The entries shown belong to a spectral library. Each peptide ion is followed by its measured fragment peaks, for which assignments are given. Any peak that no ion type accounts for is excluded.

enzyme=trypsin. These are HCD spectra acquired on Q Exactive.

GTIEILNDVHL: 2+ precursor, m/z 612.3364
86.097:1.00 = L/I immonium, 87.056:0.03 = N immonium, 88.040:0.03 = D immonium, 102.056:0.05 = E immonium, 110.072:0.09 = H immonium, 131.082:0.04 = a2+, 132.103:0.06 = y1+, 159.077:0.07 = b2+
215.140:0.10 = TI internal, 243.135:0.18 = IE internal, 254.151:0.26 = b3-H2O+, 269.162:0.30 = y2+, 272.162:0.04 = b3+, 343.162:0.03 = LND internal, 356.219:0.03 = IEI internal, 368.231:0.10 = y3+
373.210:0.04 = a4+, 383.194:0.08 = b4-H2O+, 401.205:0.14 = b4+, 483.260:0.05 = y4+, 496.279:0.05 = b5-H2O+, 514.289:0.06 = b5+, 579.291:0.05 = y5-H2O+, 597.303:0.17 = y5+
692.378:0.05 = y6-H2O+, 710.387:0.30 = y6+, 823.471:0.22 = y7+, 934.508:0.07 = y8-H2O+, 952.515:0.21 = y8+
ID confidence: secure